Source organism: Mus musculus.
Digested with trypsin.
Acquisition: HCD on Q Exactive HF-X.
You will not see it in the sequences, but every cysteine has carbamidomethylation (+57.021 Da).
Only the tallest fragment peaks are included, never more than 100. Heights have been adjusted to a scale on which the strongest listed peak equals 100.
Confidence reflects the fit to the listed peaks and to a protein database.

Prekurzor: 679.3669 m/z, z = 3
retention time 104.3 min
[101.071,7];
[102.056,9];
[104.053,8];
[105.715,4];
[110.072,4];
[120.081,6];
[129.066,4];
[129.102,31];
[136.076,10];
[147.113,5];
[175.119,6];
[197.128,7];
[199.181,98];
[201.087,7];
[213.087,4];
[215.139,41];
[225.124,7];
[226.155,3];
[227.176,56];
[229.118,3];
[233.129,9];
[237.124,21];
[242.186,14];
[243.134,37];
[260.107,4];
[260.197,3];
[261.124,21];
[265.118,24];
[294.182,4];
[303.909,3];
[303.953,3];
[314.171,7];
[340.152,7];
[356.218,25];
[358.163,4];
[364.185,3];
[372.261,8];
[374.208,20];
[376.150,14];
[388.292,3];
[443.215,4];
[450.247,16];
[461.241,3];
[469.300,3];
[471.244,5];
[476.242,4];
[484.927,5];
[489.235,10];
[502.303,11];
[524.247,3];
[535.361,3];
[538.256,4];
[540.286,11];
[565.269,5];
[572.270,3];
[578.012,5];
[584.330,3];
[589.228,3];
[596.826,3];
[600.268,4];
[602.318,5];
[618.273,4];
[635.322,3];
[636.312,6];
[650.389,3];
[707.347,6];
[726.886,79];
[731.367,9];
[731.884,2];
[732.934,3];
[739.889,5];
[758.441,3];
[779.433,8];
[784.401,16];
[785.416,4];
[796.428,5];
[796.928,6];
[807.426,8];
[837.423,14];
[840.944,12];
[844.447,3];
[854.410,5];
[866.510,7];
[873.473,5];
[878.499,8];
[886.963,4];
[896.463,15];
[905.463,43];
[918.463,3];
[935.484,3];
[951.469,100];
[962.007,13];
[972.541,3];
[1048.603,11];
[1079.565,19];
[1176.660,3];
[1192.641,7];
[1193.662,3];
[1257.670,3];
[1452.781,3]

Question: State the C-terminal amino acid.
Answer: Arginine (R).

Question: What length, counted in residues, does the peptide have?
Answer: 17 residues.

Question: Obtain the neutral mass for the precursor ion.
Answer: By the relation M = (m/z − 1.00728) × 3, M is 2035.079 Da.

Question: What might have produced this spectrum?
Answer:
1. LLEIDPYLKPFAADFQR: 99%

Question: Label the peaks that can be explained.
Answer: 101.07 (immonium Q) | 102.06 (immonium E) | 120.08 (immonium F) | 136.08 (immonium Y) | 175.12 (y1) | 199.18 (a2) | 213.09 (DP internal) | 215.14 (LE-CO internal) | 225.12 (LE-H2O internal) | 226.16 (KP internal) | 227.18 (b2) | 229.12 (ID internal) | 233.13 (PY-CO internal) | 242.19 (LK internal) | 243.13 (LE internal) | 261.12 (PY internal) | 340.15 (EID-H2O internal) | 356.22 (b3) | 358.16 (EID internal) | 374.21 (PYL internal) | 376.15 (DPY internal) | 450.25 (y3) | 469.30 (b4) | 471.24 (LEID internal) | 476.24 (y8 2+) | 489.24 (IDPY internal) | 502.30 (PYLK internal) | 540.29 (y9 2+) | 565.27 (y4) | 584.33 (b5) | 596.83 (y10 2+) | 636.31 (y5) | 707.35 (y6) | 726.89 (y12 2+) | 784.40 (y13 2+) | 785.42 (b14-NH3 2+) | 840.94 (y14 2+) | 844.45 (b7) | 854.41 (y7) | 896.46 (y15-H2O 2+) | 905.46 (y15 2+) | 951.47 (y8) | 962.01 (y16 2+) | 1079.57 (y9) | 1192.64 (y10)
Likely interfering peptide: TYVPDGFGDIVDALSDPKK (3+), giving 147.11 (y1) | 265.12 (b2) | 364.19 (b3) | 372.26 (y3) | 461.24 (b4) | 758.44 (y7) | 873.47 (y8) | 972.54 (y9) | 1257.67 (y12)